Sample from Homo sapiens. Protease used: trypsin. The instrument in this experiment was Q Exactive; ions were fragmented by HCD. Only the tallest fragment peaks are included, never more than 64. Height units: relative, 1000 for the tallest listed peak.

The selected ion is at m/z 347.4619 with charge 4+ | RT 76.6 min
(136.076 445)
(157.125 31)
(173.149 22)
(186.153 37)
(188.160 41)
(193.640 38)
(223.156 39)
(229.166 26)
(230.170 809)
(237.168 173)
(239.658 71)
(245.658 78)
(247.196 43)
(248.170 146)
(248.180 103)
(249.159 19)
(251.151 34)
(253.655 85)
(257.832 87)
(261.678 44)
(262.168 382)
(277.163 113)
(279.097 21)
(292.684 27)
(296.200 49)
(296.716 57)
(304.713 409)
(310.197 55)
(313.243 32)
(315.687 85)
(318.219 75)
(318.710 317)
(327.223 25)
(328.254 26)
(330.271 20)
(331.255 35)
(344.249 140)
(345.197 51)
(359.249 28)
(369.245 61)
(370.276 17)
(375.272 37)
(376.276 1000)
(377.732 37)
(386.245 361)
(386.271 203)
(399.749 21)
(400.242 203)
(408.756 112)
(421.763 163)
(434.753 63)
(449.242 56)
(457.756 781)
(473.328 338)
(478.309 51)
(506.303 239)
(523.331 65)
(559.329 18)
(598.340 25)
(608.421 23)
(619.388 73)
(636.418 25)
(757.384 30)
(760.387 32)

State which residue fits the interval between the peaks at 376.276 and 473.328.
The separation is 97.052, consistent with proline (P) at residue mass 97.053.

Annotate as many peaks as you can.
376.276 (y1); 473.328 (y2); 237.168 (y2++); 386.271 (b1); 193.640 (b1++); 523.331 (b2); 262.168 (b2++); 636.418 (b3); 318.710 (b3++); 400.242 (b4++); 457.756 (b5++); 359.249 (y1-NH3); 506.303 (b2-NH3); 253.655 (b2-NH3++); 619.388 (b3-NH3); 310.197 (b3-NH3++); 449.242 (b5-NH3++); 608.421 (a3); 223.156 (internal-HL-CO); 251.151 (internal-HL); 279.097 (internal-YD); 136.076 (imm. Y); 230.170 (intact tag)

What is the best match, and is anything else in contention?
[+229.1629]-RHLYDPK[+229.1629] (0.99)

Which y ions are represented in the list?
y1 and y2.

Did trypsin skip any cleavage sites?
Uncut after R1; total 1.

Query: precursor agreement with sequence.
Error 0.0 ppm vs. calculated m/z 347.4619.